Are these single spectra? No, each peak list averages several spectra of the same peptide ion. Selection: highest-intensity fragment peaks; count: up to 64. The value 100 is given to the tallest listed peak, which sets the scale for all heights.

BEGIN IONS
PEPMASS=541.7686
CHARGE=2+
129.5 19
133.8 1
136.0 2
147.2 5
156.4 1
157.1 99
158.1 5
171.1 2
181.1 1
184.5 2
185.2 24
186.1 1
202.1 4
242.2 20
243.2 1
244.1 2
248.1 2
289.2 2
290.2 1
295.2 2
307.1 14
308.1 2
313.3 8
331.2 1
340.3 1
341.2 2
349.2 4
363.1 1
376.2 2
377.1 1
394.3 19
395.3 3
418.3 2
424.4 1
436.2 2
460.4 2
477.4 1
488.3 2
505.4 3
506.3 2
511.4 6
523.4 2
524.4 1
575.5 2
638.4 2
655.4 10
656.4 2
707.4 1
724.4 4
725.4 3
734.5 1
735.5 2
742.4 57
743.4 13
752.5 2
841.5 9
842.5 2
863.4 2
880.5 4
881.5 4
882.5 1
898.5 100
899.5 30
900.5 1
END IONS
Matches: {"AIGVSNFSC[Carbamidomethyl]K": "99%"}
Mods: carbamidomethylation on C9
Calculated monoisotopic mass: 1081.5226 Da
Intensity explained: 81%
Residues the ladder does not order: A1-I2, N6-F7
Peak labels: 147.2 y1; 157.1 a2; 185.2 b2; 242.2 b3; 307.1 y2; 313.3 a4; 341.2 b4; 394.3 y3; 395.3 y3 13C; 638.4 y5-NH3; 655.4 y5; 656.4 y5 13C; 724.4 y6-H2O; 742.4 y6; 743.4 y6 13C; 841.5 y7; 842.5 y7 13C; 880.5 y8-H2O; 898.5 y8; 899.5 y8 13C

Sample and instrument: Sample organism: Zea mays. The spectra were recorded with HCD fragmentation. Expect fragment mass errors of up to 0.5 m/z.